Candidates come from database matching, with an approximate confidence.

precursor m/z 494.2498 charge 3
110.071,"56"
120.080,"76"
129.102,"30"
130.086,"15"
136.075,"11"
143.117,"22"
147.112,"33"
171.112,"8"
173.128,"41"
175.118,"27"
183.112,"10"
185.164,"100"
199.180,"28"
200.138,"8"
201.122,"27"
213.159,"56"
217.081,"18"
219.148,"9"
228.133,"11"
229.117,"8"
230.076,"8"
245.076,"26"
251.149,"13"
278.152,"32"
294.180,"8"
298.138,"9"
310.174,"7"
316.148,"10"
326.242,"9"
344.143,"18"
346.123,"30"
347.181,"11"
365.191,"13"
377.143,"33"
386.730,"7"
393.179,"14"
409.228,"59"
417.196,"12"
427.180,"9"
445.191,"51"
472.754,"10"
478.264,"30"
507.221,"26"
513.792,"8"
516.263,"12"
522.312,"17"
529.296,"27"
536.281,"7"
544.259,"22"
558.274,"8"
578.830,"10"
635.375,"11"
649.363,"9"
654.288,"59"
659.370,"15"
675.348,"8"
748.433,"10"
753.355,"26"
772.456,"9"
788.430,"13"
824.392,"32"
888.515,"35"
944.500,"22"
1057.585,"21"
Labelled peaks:
- y1 +K, 147.11
- y2 +M, 278.15
- y3 +D, 393.18
- y4 +N, 507.22
- y5 +F, 654.29
- y6 +V, 753.36
- y7 +A, 824.39
- b2 +VT, 201.12
- b3 +D, 316.15
- b4 +E, 445.19
- b5 +V, 544.26
- y1-H2O, 129.10
- y1-NH3, 130.09
- b2-H2O, 183.11
- b3-H2O, 298.14
- b4-H2O, 427.18
- a2, 173.13
- a4, 417.20
- a5, 516.26
- int(DEV), 344.14
- int(TDE), 346.12
- int(FND), 377.14
- imm. F, 120.08
Best candidate: VTDEVIAVFNDMK (very strong)
PTMs: none
Chemical formula: C65H105N15O22S
Calculated monoisotopic mass: 1479.7279 Da
Precursor mass error: -0.2 ppm
Matched intensity: 44%
Bond coverage: 11 of 12
Organism: Sparus aurata
Neutral mass: 1479.728 Da
Probably co-isolated: LVLVLGDLHIPHR, 3+, precursor 494.64. Ions: y1 175.12, b2 213.16, b3 326.24, y3 409.23, y4 522.31, y5 659.37, y6 772.46, y8 944.50, y9 1057.59

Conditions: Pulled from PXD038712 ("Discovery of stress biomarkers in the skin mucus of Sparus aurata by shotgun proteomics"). Taxonomy: Sparus aurata. Sample details: material: skin mucus; treatment: hypoxia. The sample was digested using trypsin. Tandem mass spectra were obtained on Q Exactive.